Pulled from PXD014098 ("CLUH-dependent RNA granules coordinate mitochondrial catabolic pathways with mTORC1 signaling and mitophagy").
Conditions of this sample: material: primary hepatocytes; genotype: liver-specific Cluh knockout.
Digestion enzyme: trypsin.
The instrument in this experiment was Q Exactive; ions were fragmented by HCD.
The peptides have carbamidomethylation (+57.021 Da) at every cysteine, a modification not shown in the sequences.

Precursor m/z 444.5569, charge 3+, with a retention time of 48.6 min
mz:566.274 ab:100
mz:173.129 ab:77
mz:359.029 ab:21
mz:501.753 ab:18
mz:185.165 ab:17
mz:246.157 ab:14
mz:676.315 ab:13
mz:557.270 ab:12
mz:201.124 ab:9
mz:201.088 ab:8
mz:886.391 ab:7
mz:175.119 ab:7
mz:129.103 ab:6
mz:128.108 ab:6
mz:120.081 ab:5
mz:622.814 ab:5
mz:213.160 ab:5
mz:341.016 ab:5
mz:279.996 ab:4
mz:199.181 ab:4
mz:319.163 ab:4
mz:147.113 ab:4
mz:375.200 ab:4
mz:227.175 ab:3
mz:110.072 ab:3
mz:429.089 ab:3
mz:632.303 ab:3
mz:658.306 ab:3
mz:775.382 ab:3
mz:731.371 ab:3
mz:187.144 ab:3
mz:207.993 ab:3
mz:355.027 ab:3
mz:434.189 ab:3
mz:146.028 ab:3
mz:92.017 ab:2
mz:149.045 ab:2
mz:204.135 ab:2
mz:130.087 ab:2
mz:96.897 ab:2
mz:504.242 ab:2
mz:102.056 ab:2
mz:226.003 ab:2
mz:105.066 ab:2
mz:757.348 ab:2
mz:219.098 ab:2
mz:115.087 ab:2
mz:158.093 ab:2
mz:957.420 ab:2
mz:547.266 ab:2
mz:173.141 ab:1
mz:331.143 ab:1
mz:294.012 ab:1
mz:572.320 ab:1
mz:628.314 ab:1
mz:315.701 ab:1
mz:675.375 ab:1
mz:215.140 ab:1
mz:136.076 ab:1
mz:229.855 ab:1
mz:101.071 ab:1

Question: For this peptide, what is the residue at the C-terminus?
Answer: Arginine [R].

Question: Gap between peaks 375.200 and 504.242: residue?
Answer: The two peaks differ by 129.042; this matches glutamate (E), residue mass 129.043.

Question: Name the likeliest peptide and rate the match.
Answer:
- SIEDRVQEEAR - 0.99

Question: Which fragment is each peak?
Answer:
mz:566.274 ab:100 y9++
mz:173.129 ab:77 a2+
mz:359.029 ab:21 n/a
mz:501.753 ab:18 y8++
mz:185.165 ab:17 n/a
mz:246.157 ab:14 y2+
mz:676.315 ab:13 n/a
mz:557.270 ab:12 y9-H2O++
mz:201.124 ab:9 b2+
mz:201.088 ab:8 EA internal
mz:886.391 ab:7 n/a
mz:175.119 ab:7 y1+
mz:129.103 ab:6 n/a
mz:128.108 ab:6 n/a
mz:120.081 ab:5 n/a
mz:622.814 ab:5 y10++
mz:213.160 ab:5 n/a
mz:341.016 ab:5 n/a
mz:279.996 ab:4 n/a
mz:199.181 ab:4 n/a
mz:319.163 ab:4 n/a
mz:147.113 ab:4 n/a
mz:375.200 ab:4 y3+
mz:227.175 ab:3 n/a
mz:110.072 ab:3 n/a
mz:429.089 ab:3 n/a
mz:632.303 ab:3 y5+
mz:658.306 ab:3 n/a
mz:775.382 ab:3 n/a
mz:731.371 ab:3 y6+
mz:187.144 ab:3 n/a
mz:207.993 ab:3 n/a
mz:355.027 ab:3 n/a
mz:434.189 ab:3 n/a
mz:146.028 ab:3 n/a
mz:92.017 ab:2 n/a
mz:149.045 ab:2 n/a
mz:204.135 ab:2 n/a
mz:130.087 ab:2 n/a
mz:96.897 ab:2 n/a
mz:504.242 ab:2 y4+
mz:102.056 ab:2 immonium E
mz:226.003 ab:2 n/a
mz:105.066 ab:2 n/a
mz:757.348 ab:2 n/a
mz:219.098 ab:2 n/a
mz:115.087 ab:2 n/a
mz:158.093 ab:2 y1-NH3+
mz:957.420 ab:2 n/a
mz:547.266 ab:2 n/a
mz:173.141 ab:1 n/a
mz:331.143 ab:1 n/a
mz:294.012 ab:1 n/a
mz:572.320 ab:1 n/a
mz:628.314 ab:1 n/a
mz:315.701 ab:1 n/a
mz:675.375 ab:1 n/a
mz:215.140 ab:1 n/a
mz:136.076 ab:1 n/a
mz:229.855 ab:1 n/a
mz:101.071 ab:1 immonium Q

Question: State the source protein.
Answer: Cytochrome P450 2C37 (Cyp2c37, P56654), residues 140 to 150 (not unique: other genes encoding it, 3).

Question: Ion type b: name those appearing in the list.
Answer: b2.

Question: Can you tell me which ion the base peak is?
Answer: m/z 566.274 represents y9++, namely the last 9 residues (EDRVQEEAR), charge 2+.